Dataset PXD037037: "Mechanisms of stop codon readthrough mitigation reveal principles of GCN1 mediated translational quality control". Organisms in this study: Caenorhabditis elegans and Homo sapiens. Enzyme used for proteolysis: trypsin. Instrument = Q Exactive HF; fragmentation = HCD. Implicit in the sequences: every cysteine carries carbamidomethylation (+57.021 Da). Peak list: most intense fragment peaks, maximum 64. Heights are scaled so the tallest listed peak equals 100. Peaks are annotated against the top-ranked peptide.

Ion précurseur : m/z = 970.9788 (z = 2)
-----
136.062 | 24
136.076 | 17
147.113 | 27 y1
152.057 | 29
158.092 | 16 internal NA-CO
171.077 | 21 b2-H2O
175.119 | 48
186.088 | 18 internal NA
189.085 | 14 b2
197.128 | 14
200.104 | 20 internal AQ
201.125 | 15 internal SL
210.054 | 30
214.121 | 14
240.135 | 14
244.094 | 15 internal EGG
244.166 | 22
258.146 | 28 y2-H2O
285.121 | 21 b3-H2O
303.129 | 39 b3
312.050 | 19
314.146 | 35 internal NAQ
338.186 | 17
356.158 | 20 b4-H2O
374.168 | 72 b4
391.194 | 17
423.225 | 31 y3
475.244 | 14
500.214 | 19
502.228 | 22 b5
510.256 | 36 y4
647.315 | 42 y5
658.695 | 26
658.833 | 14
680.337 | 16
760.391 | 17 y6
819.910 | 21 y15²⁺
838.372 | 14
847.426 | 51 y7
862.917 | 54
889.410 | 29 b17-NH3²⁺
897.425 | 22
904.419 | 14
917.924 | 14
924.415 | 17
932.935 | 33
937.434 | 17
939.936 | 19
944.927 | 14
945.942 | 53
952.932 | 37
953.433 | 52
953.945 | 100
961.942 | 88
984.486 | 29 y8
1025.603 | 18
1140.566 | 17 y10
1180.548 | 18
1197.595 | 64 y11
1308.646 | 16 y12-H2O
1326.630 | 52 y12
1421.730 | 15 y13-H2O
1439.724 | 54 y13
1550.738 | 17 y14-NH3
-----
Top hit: STNAQLEGGVHSLHSFEK
Certainty: 0.99
Alternatives: -
Modified residues: none
Theoretical neutral mass: 1939.9388 Da
Mass error: +2.2 ppm
Matched intensity: 48%
Bond coverage: 14 of 17
Order not shown by the fragments: S1-T2, G9-V10, F16-E17